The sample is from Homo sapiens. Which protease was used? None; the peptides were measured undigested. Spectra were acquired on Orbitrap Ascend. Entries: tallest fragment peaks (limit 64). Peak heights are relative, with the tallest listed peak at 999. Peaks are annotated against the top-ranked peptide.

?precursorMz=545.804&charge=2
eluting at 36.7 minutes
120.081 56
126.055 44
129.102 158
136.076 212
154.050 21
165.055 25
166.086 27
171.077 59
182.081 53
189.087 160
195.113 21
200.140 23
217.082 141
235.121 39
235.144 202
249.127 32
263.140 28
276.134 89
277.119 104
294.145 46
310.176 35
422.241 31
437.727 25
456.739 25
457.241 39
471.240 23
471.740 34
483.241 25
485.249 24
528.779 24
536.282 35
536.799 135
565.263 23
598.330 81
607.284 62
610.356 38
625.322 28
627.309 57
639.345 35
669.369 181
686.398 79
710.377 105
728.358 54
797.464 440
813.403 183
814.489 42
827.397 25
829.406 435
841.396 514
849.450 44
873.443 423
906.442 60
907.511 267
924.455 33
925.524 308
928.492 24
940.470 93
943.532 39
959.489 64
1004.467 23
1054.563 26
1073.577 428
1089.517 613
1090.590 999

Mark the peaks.
120.081 immonium F
166.086 y1
276.134 y2-18
277.119 y2-17
294.145 y2
422.241 y3
485.249 b4
536.799 prec-18(2+)
598.330 b5
669.369 b6
797.464 b7
907.511 b8-18
925.524 b8

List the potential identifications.
1. REQALAKQF, 99%
Likely co-fragmented peptide: SEYARPHVM (2+, m/z 545.26): b2 217.082, y2 249.127, y4 483.241, b5 607.284, y5 639.345, y6 710.377, b7 841.396, y7 873.443, b8 940.470